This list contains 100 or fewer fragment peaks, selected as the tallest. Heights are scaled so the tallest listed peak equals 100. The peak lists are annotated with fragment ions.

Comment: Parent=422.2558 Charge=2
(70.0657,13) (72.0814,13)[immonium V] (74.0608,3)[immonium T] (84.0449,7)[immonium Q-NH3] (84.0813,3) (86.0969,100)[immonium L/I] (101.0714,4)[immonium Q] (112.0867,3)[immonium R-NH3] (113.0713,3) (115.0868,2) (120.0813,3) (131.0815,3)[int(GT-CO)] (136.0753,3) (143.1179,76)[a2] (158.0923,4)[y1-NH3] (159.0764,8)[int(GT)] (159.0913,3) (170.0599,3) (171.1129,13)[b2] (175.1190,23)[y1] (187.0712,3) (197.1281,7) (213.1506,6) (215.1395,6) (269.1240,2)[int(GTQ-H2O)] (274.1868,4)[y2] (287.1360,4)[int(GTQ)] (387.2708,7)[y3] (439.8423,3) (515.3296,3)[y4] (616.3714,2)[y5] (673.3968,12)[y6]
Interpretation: GLGTQIVR
Match confidence: high, 99%
Other possibilities: none in contention
Modifications: none | Mass error: -0.4 ppm | Explained intensity: 83% | Bonds covered: 6 of 7 | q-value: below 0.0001 | Observed mass: 842.497 Da

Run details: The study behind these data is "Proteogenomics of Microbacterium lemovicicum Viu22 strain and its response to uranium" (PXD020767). Sampled organism(s): Microbacterium sp. LEw-1055. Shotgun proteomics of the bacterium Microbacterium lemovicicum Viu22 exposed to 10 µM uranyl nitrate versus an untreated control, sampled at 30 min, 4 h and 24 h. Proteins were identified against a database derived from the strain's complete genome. Proteins were proteolysed with trypsin. These spectra were measured on Q Exactive HF.